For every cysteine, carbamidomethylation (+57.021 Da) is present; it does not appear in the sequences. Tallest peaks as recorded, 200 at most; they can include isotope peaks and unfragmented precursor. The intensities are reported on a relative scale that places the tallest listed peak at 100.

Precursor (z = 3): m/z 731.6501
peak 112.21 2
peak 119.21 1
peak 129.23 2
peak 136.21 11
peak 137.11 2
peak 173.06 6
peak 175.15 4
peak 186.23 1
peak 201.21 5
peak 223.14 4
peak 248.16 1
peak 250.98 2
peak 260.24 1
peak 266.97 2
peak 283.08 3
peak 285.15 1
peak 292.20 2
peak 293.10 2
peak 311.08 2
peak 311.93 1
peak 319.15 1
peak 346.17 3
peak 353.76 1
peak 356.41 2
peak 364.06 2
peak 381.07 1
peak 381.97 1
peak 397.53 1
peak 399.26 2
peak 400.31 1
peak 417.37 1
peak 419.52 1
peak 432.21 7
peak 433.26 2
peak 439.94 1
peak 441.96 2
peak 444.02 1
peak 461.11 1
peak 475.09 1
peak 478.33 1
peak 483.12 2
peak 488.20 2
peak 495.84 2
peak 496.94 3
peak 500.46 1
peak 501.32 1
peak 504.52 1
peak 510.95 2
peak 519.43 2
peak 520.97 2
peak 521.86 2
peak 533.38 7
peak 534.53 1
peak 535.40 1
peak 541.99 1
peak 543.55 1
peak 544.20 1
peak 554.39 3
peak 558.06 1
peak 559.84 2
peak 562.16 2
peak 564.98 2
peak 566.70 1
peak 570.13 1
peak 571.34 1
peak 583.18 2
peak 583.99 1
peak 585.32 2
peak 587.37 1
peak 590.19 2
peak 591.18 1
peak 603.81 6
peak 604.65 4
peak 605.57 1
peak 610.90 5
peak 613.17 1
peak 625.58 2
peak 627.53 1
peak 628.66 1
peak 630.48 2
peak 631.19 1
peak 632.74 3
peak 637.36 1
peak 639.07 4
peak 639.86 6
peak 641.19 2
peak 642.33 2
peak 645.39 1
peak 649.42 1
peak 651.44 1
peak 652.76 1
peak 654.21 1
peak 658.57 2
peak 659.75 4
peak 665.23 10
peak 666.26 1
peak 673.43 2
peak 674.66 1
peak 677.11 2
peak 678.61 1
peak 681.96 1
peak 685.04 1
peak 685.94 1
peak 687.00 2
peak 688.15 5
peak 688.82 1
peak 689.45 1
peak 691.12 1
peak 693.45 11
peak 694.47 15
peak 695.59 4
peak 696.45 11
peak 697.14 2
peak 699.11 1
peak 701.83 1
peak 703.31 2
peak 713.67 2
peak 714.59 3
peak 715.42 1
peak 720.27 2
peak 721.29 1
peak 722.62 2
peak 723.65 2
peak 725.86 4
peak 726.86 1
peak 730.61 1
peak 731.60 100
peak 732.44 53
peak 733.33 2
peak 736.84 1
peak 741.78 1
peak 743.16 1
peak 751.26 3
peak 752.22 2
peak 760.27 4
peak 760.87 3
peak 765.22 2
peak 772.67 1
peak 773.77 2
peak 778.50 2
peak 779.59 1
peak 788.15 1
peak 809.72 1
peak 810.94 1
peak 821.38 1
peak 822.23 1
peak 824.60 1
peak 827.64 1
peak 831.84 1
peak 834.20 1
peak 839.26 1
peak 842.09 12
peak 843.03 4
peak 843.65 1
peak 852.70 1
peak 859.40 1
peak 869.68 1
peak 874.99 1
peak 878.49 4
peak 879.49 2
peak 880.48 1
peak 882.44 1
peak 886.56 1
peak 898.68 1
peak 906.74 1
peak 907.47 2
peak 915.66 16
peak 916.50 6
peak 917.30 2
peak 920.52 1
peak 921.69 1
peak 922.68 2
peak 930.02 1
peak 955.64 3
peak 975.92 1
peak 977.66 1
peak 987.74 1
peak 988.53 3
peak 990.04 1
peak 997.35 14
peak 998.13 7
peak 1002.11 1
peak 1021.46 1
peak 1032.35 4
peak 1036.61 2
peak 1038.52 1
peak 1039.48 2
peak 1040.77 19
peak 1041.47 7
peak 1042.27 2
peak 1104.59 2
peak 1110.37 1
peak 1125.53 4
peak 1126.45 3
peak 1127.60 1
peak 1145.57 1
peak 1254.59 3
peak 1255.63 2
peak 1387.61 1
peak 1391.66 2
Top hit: ISYFYKHESCGQCTPCR
ID confidence: near certain, 99%
PTMs: only the fixed ones
Calculated monoisotopic mass: 2191.9238 Da
Mass error: +2.1 ppm
Bond coverage: 15 of 16
Source protein: NADH-quinone oxidoreductase subunit F (nuoF, A0AAX3WMA2)
Protein positions: 336-352
Ion assignments: [(136.21, "imm. Y"), (175.15, "y1"), (201.21, "b2"), (432.21, "y3"), (433.26, "y3 iso1"), (533.38, "y4"), (534.53, "y4 iso1"), (610.90, "y14^3"), (658.57, "b10^2"), (665.23, "y15^3"), (687.00, "b11^2"), (693.45, "y5"), (696.45, "y11^2"), (725.86, "precursor-H2O^3"), (760.27, "y12^2"), (821.38, "y6"), (842.09, "y13^2"), (878.49, "y7"), (879.49, "y7 iso1"), (915.66, "y14^2"), (997.35, "y15^2"), (1038.52, "y8"), (1040.77, "y16^2"), (1125.53, "y9"), (1126.45, "y9 iso1"), (1254.59, "y10"), (1255.63, "y10 iso1"), (1391.66, "y11")]

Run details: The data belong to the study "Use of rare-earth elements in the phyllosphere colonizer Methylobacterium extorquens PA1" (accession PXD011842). The sample under study is from Methylorubrum extorquens PA1. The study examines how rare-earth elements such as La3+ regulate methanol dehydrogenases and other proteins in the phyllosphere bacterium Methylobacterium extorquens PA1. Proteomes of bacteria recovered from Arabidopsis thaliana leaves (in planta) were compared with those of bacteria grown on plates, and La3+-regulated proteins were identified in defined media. The sample: strain: PA1; material: bacterial cells. The sample was digested using trypsin. Acquired on Orbitrap Fusion with HCD. Fragment masses are of low resolution, good to about 0.5 m/z.